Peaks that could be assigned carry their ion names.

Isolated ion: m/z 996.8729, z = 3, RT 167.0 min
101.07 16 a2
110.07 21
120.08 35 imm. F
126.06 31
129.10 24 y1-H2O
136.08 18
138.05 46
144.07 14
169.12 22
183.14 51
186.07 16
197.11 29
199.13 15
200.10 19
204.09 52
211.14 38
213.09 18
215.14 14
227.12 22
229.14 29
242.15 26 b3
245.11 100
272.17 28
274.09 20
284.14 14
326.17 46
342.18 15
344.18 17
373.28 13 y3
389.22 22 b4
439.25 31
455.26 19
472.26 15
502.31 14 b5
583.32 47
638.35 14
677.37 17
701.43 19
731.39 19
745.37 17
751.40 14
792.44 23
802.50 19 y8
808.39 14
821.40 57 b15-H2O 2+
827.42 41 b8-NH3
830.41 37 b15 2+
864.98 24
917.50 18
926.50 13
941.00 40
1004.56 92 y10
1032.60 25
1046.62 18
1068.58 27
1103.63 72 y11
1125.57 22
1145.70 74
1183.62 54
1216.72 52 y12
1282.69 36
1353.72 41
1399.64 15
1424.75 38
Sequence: GAIFLNDIEKLDDNTLLVSDTGTGLILK (probable)
Chemical formula: C133H222N32O45
Mass error: -3.3 ppm
Intensity explained: 27%
Bond coverage: 9 of 27
Order not shown by the fragments: G1-I3, N6-T15, S19-D20, T21-L25, I26-K28

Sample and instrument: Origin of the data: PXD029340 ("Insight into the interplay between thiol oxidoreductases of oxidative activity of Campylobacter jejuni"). Sample from Campylobacter jejuni subsp. jejuni 81116. Sample details: strain: 81116; genome: CP000814; material: cells; extract: periplasmic proteins (osmotic shock, TCA precipitation); medium: BHI with 5% fetal bovine serum; time: 16-18 h; setting: microaerobic, 37 °C. Protein cleavage by trypsin. These spectra were measured on Q Exactive.